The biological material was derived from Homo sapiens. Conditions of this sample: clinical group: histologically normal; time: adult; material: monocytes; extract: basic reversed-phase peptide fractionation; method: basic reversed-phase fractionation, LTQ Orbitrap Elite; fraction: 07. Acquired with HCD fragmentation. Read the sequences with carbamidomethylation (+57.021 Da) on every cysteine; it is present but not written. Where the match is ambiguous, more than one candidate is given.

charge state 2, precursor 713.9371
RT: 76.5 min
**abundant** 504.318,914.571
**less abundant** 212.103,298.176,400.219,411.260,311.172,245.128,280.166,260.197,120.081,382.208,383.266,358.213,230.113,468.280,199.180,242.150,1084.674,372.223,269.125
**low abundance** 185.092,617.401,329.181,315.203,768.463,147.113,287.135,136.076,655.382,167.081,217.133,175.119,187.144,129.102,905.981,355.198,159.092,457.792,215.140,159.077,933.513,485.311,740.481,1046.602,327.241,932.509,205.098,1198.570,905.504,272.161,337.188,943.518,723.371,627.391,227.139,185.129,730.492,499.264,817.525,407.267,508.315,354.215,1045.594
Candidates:
* ASALGIPSLLPFLK | 0.99
Mods: none
Intensity explained: 71%
Protein match: Splicing factor 3B subunit 1 (SF3B1, O75533)
Residues: 636-649
Taxon: Homo sapiens
Measured neutral mass: 1425.860 Da
Identified fragments: 504.318 [y_4], 914.571 [y_8], 212.103 [b_3-H2O], 298.176 [int(IPS)], 400.219 [b_5], 411.260 [int(IPSL)], 245.128 [int(PF)], 280.166 [int(IPS-H2O)], 260.197 [y_2], 120.081 [F immonium], 382.208 [b_5-H2O], 358.213 [int(LPF)], 230.113 [b_3], 242.150 [int(ALG)], 1084.674 [y_10], 372.223 [a_5], 185.092 [int(PS)], 617.401 [y_5], 329.181 [int(SALG)], 147.113 [y_1], 655.382 [int(PSLLPF)], 167.081 [int(PS-H2O)], 217.133 [int(PF-CO)], 129.102 [y_1-H2O], 355.198 [int(GIPS)], 457.792 [y_8²⁺], 159.077 [b_2], 272.161 [int(SAL)], 185.129 [int(AL)], 730.492 [y_6], 817.525 [y_7], 407.267 [y_3], 508.315 [int(PSLLP)]